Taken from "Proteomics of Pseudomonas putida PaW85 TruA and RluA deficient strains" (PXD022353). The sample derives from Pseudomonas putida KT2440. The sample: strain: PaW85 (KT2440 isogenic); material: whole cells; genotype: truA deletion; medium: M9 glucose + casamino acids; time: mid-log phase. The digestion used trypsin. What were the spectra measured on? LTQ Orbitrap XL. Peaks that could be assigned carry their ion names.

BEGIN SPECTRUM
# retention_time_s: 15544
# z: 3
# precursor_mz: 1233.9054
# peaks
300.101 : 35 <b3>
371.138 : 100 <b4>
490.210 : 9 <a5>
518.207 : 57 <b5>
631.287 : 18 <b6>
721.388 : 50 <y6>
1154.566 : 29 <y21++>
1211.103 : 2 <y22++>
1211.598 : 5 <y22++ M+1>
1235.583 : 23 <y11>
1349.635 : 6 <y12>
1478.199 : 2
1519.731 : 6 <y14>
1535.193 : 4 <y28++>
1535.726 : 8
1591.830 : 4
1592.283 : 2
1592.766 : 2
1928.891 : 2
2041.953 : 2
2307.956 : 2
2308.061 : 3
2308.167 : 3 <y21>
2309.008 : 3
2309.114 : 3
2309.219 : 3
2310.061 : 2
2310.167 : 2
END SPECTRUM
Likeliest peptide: C[Pyro-carbamidomethyl]GVAFLDSADEMLPAVLNYMGLNPNSTDPKDYAK (40%)